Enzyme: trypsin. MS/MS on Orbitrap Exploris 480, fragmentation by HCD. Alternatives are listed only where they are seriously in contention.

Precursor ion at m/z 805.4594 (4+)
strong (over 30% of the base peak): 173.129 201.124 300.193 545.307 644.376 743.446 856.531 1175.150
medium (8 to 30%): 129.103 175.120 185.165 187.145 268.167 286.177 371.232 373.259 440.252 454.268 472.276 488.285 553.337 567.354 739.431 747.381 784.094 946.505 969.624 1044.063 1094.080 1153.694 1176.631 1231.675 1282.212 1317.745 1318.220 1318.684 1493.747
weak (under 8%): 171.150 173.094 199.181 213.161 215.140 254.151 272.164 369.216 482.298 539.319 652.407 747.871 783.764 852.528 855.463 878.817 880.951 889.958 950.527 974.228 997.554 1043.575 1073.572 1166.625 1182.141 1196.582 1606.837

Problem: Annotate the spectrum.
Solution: {"y_1": 175.120, "y_3": 373.259, "y_4": 488.285, "y_5": 545.307, "y_6": 644.376, "y_7": 743.446, "y_8": 856.531, "y_9": 969.624, "y_11": 1153.694, "y_19 2+": 997.554, "y_22 2+": 1175.150, "y_22 3+": 783.764, "y_23 2+": 1231.675, "y_24 2+": 1282.212, "y_25 3+": 878.817, "b_2": 201.124, "b_3": 300.193, "b_4": 371.232, "b_5": 472.276, "b_23 2+": 1182.141, "y_22-NH3 2+": 1166.625, "b_5-H2O": 454.268, "b_6-H2O": 567.354, "b_8-H2O": 739.431, "b_9-H2O": 852.528, "b_21-NH3 2+": 1073.572, "a_2": 173.129, "internal AT": 173.094, "internal LV-CO": 185.165, "internal TI-CO": 187.145, "internal LV": 213.161, "internal TI": 215.140, "internal VAT-H2O": 254.151, "internal ATI-H2O": 268.167, "internal VAT": 272.164, "internal ATI": 286.177, "y_22 3+ M+1": 784.094}

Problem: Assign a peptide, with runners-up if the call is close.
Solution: SLVATIATLPEEAVKHGFSNPSLIVVGDVVR 99%

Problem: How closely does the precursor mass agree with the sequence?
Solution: The expected m/z is 805.4500, making the error +11.6 ppm.

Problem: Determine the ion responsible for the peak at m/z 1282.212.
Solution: m/z 1282.212, ion y_24 2+, the last 24 residues (TLPEEAVKHGFSNPSLIVVGDVVR), charge 2+.

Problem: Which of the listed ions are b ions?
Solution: b2, b3, b4, b5 and b23.